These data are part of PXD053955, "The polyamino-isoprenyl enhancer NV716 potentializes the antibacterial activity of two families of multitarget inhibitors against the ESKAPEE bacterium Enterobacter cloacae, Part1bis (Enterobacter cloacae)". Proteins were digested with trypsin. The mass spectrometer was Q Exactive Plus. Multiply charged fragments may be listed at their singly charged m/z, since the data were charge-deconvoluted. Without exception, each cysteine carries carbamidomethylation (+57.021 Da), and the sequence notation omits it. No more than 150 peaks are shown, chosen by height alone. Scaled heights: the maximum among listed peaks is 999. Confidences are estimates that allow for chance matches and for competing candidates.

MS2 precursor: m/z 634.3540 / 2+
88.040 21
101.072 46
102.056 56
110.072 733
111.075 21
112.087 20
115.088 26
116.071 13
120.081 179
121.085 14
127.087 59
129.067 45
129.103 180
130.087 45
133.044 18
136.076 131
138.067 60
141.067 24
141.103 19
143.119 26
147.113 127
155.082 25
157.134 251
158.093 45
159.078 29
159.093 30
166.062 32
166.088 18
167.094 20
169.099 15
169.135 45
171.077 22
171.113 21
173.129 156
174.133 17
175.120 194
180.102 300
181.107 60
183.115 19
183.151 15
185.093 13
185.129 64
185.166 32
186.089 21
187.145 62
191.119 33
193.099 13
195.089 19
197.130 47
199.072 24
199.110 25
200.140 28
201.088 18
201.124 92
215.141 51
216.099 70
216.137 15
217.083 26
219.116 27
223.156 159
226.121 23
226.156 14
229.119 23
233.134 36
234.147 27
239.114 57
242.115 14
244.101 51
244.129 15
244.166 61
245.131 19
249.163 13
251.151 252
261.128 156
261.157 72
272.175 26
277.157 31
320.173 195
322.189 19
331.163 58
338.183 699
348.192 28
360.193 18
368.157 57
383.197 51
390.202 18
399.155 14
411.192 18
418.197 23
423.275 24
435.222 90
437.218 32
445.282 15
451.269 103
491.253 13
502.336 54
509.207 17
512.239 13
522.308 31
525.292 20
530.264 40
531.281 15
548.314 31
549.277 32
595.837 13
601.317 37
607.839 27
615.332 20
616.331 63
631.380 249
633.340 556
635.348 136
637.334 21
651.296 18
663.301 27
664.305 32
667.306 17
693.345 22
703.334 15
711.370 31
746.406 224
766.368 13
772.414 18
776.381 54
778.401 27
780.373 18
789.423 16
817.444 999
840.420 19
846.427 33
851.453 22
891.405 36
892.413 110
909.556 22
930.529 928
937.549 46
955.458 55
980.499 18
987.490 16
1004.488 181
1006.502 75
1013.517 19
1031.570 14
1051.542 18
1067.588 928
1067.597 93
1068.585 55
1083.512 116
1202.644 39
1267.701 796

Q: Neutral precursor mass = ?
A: Applying (m/z − 1.00728) × 2 yields 1266.693 Da.

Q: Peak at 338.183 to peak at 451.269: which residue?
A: The two peaks differ by 113.086; this matches leucine or isoleucine (L/I), residue mass 113.084.

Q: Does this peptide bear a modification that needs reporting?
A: No reportable modification.

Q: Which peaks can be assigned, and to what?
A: 175.120: y1; 502.336: y4; 631.380: y5; 746.406: y6; 817.444: y7; 930.529: y8; 1067.588: y9; 201.124: b2; 338.183: b3; 451.269: b4; 522.308: b5; 637.334: b6; 158.093: y1-17; 525.292: y9-18^2; 183.115: b2-18; 320.173: b3-18; 173.129: a2; 423.275: a4; 1267.701: p; 157.134: internal-LA-28; 185.129: internal-LA; 187.145: internal-TL-28; 197.130: internal-TL-18; 215.141: internal-TL; 223.156: internal-LH-28; 251.151: internal-LH; 322.189: internal-HLA; 437.218: internal-HLAD; 88.040: immonium D; 102.056: immonium E; 110.072: immonium H; 112.087: immonium R-17; 111.075: immonium H 13C; 174.133: a2 13C; 1068.585: y9 13C

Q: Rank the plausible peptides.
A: SLHLADETLIR (prob. 99%)

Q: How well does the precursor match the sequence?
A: theoretical_mz=634.3539; error=+0.2 ppm.

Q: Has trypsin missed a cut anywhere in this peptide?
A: The peptide contains none.

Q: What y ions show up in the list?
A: y1, y4, y5, y6, y7, y8 and y9.